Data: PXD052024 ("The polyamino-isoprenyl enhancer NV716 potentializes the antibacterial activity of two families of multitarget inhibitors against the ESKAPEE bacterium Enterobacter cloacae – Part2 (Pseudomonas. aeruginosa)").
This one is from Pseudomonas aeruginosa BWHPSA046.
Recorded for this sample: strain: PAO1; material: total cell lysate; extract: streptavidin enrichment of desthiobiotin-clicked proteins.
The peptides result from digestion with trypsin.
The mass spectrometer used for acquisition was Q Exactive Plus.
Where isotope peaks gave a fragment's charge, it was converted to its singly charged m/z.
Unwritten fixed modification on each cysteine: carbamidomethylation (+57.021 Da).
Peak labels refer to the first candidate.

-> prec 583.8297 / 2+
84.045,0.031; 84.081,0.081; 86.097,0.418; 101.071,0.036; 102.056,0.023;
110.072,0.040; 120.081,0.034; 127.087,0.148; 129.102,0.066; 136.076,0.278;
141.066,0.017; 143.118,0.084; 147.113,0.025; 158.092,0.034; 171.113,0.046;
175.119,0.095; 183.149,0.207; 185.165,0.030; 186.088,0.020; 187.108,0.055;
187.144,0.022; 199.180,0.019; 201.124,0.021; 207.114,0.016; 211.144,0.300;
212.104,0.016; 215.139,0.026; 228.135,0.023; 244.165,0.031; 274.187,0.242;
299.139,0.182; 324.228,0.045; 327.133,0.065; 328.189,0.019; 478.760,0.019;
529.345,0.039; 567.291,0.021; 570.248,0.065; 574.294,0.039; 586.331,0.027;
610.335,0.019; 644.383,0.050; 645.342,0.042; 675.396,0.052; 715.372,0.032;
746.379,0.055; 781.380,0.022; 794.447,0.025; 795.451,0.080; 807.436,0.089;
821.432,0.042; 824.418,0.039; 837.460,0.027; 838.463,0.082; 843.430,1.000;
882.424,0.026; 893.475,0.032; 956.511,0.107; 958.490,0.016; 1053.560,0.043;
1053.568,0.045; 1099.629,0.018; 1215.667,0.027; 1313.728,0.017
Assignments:
| m/z | ion |
|---|---|
| 175.119 | y1 +R |
| 274.187 | y2 +V |
| 574.294 | y5 +QGD |
| 746.379 | y7 +TA |
| 843.430 | y8 +P |
| 956.511 | y9 +L |
| 478.760 | y9++ |
| 1053.568 | y10 +P |
| 211.144 | b2 +IP |
| 324.228 | b3 +L |
| 893.475 | b9 |
| 158.092 | y1-NH3 |
| 183.149 | a2 |
| 186.088 | internal QG |
| 570.248 | internal PTAQGD |
| 84.045 | Q-NH3 immonium |
| 86.097 | L/I immonium |
| 101.071 | Q immonium |
Peptide candidates:
  IPLPTAQGDVR (prob. 99%)
Modifications: none
Precursor error: -0.6 ppm
Bond coverage: 7 of 10
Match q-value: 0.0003
Protein match: Tol-Pal system protein TolB (tolB, P50601)
Precursor neutral mass: 1165.645 Da
Residues the ladder does not order: T5-A6, Q7-D9